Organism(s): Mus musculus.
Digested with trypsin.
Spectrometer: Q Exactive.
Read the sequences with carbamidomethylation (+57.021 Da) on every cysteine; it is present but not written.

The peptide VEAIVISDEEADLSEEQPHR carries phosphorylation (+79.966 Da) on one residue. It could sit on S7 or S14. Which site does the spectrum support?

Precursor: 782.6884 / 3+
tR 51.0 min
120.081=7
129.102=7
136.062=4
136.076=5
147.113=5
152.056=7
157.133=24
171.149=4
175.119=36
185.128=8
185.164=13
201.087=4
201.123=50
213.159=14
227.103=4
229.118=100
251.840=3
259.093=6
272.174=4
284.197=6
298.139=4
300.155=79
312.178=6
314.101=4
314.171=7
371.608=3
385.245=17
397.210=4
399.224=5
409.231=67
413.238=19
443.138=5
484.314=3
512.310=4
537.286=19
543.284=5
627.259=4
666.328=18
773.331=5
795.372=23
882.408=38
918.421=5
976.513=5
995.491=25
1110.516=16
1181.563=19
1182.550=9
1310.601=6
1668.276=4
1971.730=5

Judged by y7 at 882.408, y8 at 995.491 and y10 at 1181.563, the fit is to S7 and not to S14. The modification is placed on S7, which gives VEAIVIS[Phospho]DEEADLSEEQPHR.

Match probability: 99%
Labelled peaks: b2 = 229.118, b3 = 300.155, y3 = 409.231, a2 = 201.123, y7 = 882.408, y1 = 175.119, y8 = 995.491, int(AI-28) = 157.133, y6 = 795.372, y4 = 537.286, y10 = 1181.563, b4 = 413.238, y5 = 666.328, a4 = 385.245, y9 = 1110.516, int(IV) = 213.159, int(IV-28) = 185.164, int(AI) = 185.128, int(EAI) = 314.171, y11 = 1310.601, int(AIV) = 284.197, y2 = 312.178, int(EE) = 259.093, y16-98^2 = 918.421, int(EA) = 201.087, b5 = 512.310, a5 = 484.314